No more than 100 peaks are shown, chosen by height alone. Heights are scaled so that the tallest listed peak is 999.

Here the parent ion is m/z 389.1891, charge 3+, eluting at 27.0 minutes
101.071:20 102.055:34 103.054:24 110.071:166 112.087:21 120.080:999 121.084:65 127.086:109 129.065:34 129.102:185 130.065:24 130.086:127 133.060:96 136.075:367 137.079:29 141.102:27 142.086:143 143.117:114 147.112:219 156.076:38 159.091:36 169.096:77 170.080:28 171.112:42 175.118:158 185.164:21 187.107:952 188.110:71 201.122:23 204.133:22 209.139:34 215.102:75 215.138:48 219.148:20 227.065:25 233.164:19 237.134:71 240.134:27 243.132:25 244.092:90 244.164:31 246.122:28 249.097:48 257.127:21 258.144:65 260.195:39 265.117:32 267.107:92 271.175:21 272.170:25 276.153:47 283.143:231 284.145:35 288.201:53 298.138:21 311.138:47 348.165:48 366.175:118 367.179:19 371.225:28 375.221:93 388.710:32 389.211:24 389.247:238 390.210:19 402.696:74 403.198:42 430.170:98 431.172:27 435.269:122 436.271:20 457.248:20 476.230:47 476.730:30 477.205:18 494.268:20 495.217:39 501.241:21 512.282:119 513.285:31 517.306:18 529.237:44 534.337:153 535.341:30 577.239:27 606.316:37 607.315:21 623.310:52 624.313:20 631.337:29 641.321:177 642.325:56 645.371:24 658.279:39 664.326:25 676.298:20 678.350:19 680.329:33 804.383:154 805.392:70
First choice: DVFYEHVEK
Est. probability: 0.99
Close rivals: nothing close
Formula: C54H76N12O17
Error: +0.3 ppm
Backbone bonds with an ion: 7 of 8
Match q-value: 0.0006
Protein match: Metalloendopeptidase (LOC116301183, A0A6P8IH27)
Residues: 565-573
Labelled peaks:
120.080: imm(F)
187.107: a2
136.075: imm(Y)
283.143: int(FY-CO)
147.112: y1
129.102: y1-H2O
641.321: y5
110.071: imm(H)
804.383: y6
130.086: y1-NH3
512.282: y4
366.175: int(EHV)
430.170: int(YEH)
375.221: y3
267.107: int(EH)
215.102: b2
402.696: y6(2+)
188.110: a2 M+1
237.134: int(HV)
805.392: y6 M+1
121.084: imm(F) M+1
258.144: y2-H2O
642.325: y5 M+1
623.310: y5-H2O
348.165: int(EHV-H2O)
249.097: int(EH-H2O)
476.230: y7(2+)
311.138: int(FY)
276.153: y2
529.237: int(YEHV)
403.198: y6(2+) M+1
495.217: int(EHVE)
284.145: int(FY-CO) M+1
209.139: int(HV-CO)
102.055: imm(E)
513.285: y4 M+1
476.730: y7(2+) M+1
137.079: imm(Y) M+1
431.172: int(YEH) M+1
577.239: int(FYEH)
624.313: y5-H2O M+1
494.268: y4-H2O
367.179: int(EHV) M+1

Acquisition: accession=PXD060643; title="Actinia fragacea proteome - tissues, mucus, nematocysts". Sampled organism(s): Actinia fragacea. Sample conditions: extract: SDT buffer protein extract, trypsin digest. The peptides result from digestion with trypsin. Acquisition instrument: Q Exactive HF.